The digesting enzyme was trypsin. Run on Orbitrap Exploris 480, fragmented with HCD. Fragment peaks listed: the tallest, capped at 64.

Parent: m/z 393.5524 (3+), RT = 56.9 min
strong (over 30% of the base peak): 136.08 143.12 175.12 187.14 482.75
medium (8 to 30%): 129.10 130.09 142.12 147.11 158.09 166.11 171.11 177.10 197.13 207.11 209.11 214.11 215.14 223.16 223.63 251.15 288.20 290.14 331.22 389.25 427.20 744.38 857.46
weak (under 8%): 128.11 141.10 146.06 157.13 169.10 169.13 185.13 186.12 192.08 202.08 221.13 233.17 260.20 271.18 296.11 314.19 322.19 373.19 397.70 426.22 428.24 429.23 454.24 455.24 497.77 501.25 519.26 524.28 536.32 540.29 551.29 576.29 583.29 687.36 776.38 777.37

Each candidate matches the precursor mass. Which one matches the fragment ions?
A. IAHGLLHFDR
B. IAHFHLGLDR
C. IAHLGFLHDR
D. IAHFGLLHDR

C
b and y ions that find a matching peak: 8 for A, 7 for B, 12 for C and 10 for D.

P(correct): 0.99
Assignments:
a2 157.13
y1-NH3 158.09
y1 175.12
b2 185.13
y3²⁺ 214.11
y2 290.14
b3 322.19
y3 427.20
y7²⁺ 429.23
internal HLGF 455.24
y8²⁺ 497.77
y9-H2O²⁺ 524.28
y4 540.29
y5 687.36
y6 744.38
y7 857.46